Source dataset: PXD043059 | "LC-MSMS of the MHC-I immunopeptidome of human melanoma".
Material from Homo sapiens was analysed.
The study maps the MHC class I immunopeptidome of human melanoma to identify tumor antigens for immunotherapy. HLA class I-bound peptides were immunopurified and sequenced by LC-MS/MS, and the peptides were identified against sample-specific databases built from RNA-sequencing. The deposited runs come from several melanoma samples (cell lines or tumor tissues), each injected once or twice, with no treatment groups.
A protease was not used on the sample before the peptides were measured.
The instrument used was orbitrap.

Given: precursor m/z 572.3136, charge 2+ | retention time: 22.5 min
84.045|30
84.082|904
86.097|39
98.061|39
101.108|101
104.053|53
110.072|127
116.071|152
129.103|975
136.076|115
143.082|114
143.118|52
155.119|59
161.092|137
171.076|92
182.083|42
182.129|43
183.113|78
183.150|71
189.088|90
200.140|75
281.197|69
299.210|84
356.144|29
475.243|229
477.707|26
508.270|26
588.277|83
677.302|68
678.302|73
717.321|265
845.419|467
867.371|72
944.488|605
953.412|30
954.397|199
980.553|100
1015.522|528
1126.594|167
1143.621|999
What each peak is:
y1: 182.083
y4: 588.277
y5: 717.321
y6: 845.419
y7: 944.488
y8: 1015.522
y8++: 508.270
b2: 200.140
b3: 299.210
b2-H2O: 182.129
b2-NH3: 183.113
b3-H2O: 281.197
a1: 101.108
precursor: 1143.621
imm(E-H2O): 84.045
imm(K-NH3): 84.082
imm(Y): 136.076
Match: KAVKERYSY
P(correct): 99%
Calculated mass: 1142.6084 Da
Cleavages seen: 6 of 8
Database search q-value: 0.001
Organism: Homo sapiens
Neutral mass: 1142.613 Da